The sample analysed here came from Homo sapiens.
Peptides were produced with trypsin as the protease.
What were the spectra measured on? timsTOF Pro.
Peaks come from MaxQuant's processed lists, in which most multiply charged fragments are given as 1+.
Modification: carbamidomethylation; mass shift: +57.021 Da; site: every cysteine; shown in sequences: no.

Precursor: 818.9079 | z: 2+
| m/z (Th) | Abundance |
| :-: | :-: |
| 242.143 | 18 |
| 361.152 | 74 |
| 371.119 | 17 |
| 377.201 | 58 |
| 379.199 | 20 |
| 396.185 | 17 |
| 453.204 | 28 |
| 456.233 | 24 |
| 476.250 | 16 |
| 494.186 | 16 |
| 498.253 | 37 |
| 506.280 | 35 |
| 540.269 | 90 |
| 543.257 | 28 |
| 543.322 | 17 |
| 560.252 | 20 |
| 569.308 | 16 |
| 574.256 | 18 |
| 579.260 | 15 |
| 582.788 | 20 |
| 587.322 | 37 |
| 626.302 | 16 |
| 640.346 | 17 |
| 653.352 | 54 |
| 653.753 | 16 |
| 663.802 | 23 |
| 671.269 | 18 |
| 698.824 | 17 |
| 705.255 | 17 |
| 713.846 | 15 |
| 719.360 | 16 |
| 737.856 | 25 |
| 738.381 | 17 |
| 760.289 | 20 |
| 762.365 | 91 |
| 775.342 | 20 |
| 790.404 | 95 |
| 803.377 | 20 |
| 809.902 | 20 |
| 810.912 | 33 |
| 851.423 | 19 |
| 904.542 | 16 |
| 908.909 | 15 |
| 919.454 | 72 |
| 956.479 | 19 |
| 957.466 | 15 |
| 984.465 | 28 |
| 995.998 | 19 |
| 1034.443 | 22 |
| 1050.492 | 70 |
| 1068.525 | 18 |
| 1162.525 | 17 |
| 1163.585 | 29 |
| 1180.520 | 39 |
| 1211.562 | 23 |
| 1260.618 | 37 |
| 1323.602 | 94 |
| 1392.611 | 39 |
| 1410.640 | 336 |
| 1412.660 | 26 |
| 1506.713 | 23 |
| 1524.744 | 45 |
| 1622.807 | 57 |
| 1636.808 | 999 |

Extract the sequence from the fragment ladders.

Given a precursor m/z of 818.9079 and a charge of 2+, the neutral mass equals 1635.801 Da.

y series, reading in from the C-terminus, initial value water plus a proton (19.018):
y(n) 377.201: +358.183 = residues not identified by this step
y(n) 540.269: +163.068 = Y
y(n) 653.352: +113.083 = L/I
y(n) 790.404: +137.052 = H
y(n) 919.454: +129.050 = E
y(n) 1050.492: +131.038 = M
y(n) 1163.585: +113.093 = L/I
y(n) 1323.602: +160.017 = C(+57.02)
y(n) 1410.640: +87.038 = S
Step from the last y ion to MH+: 226.17 = tentatively L/I + L/I

The b-ion series, read from the N-terminus, with a start of 1.007 (one proton):
b(n) 587.322: +586.315 = residues not identified by this step
b(n) 984.465: +397.143 = residues not identified by this step
b(n) 1260.618: +276.153 = maybe L/I + Y; order not shown
From: last b ion; to: whole peptide (MH+ - H2O); difference: 358.18 = residues not identified by this step

Partial sequence: (226.17 Da)SCLMEHLY(358.183 Da). I and L are not distinguished.

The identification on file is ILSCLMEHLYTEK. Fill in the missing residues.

IL accounts for the 226.17 gap (calc. 226.168).
TEK accounts for the 358.183 gap (calc. 358.185).
Total: 1635.800 Da calculated, 1635.801 Da from the precursor.

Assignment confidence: 0.99
Peak assignments: 361.152 internal LSC, 377.201 y(3), 456.233 b(4)-H2O, 540.269 y(4), 543.257 internal EHLY, 569.308 b(5)-H2O, 587.322 b(5), 653.352 y(5), 762.365 y(12)++, 790.404 y(6), 809.902 p-H2O++, 919.454 y(7), 984.465 b(8), 1050.492 y(8), 1163.585 y(9), 1260.618 b(10), 1323.602 y(10), 1392.611 y(11)-H2O, 1410.640 y(11), 1506.713 y(12)-NH3, 1636.808 p